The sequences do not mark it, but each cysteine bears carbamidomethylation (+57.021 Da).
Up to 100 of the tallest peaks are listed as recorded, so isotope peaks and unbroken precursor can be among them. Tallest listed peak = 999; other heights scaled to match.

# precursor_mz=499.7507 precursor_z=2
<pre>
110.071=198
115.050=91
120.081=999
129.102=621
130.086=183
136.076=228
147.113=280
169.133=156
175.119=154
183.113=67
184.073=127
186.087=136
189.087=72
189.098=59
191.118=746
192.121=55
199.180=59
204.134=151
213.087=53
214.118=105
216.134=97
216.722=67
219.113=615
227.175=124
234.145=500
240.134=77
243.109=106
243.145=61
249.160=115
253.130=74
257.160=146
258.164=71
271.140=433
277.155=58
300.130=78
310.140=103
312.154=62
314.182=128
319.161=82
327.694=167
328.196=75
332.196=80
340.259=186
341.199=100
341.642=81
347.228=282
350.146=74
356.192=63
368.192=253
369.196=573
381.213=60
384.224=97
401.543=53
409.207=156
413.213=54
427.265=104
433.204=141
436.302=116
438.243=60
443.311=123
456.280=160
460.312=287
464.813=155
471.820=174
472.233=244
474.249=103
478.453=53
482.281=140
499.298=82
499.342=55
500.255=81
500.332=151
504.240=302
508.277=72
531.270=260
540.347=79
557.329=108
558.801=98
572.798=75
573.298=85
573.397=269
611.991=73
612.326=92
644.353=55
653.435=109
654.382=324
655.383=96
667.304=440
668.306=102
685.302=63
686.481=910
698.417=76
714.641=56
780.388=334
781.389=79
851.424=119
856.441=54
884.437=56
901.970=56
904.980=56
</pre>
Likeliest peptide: FALYANDGK (almost certain)
Molecular formula: C46H67N11O14
Precursor error: -0.0 ppm
Share of listed intensity explained: 33%
Backbone bonds with an ion: 8 of 8
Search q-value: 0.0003
Protein's organism: Phaffia rhodozyma
Precursor neutral mass: 997.487 Da
Residues whose order the peaks leave open: none
Peak assignments:
147.11: y1 +K
204.13: y2 +G
319.16: y3 +D
433.20: y4 +N
504.24: y5 +A
667.30: y6 +Y
780.39: y7 +L
851.42: y8 +A
219.11: b2 +FA
332.20: b3 +L
129.10: y1-H2O
130.09: y1-NH3
191.12: a2
120.08: imm. F
136.08: imm. Y
192.12: a2 M+1
668.31: y6 M+1
781.39: y7 M+1

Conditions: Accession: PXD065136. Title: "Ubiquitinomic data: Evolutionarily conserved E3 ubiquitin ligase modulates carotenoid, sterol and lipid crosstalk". The origin of the sample is Phaffia rhodozyma. Conditions of this sample: strain: CBS 6938; material: cells; time: 12 h culture; extract: K-ε-GG ubiquitin remnant peptide enrichment. Digestion protease: trypsin. Spectra were acquired by HCD fragmentation; the instrument was Q Exactive HF-X.